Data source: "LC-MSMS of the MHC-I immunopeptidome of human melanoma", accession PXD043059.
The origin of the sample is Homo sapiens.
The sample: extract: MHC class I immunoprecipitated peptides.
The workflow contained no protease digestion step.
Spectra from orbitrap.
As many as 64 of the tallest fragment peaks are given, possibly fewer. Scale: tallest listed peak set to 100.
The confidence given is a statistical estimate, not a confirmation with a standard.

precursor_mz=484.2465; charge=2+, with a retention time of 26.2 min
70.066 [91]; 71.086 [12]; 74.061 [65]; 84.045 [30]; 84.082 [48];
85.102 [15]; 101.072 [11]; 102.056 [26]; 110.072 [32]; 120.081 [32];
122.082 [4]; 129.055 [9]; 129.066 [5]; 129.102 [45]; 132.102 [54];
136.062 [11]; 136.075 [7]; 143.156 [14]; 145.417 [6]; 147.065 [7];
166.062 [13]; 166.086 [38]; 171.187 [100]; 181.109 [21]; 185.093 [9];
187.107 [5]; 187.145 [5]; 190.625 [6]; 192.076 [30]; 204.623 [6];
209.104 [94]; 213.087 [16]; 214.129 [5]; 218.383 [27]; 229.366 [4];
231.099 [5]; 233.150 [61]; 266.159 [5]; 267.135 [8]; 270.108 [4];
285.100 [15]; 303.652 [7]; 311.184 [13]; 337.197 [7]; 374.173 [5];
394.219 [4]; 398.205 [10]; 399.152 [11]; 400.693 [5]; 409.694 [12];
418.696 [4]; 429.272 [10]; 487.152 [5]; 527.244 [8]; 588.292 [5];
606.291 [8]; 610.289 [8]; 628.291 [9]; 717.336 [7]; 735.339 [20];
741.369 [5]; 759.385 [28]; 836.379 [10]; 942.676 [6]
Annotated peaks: {"132.102": "y1", "233.150": "y2", "759.385": "y7", "209.104": "b2", "337.197": "b3", "394.219": "b4", "606.291": "b6", "303.652": "b6++", "735.339": "b7", "836.379": "b8", "418.696": "b8++", "741.369": "y7-H2O", "588.292": "b6-H2O", "717.336": "b7-H2O", "409.694": "b8-H2O++", "181.109": "a2", "270.108": "int(GPD)", "398.205": "int(KGPD)", "399.152": "int(GPDE)", "70.066": "immonium P", "74.061": "immonium T", "84.045": "immonium E-H2O", "84.082": "immonium K-NH3", "102.056": "immonium E", "110.072": "immonium H"}
Match: AHKGPDETL [99%]
Modifications: none
Molecular formula: C41H66N12O15
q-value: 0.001
Protein match: Bifunctional phosphoribosylaminoimidazole carboxylase/phosphoribosylaminoimidazole succinocarboxamide synthetase (PAICS, P22234)
Residues: 302-310
Taxon: Homo sapiens
Measured neutral mass: 966.478 Da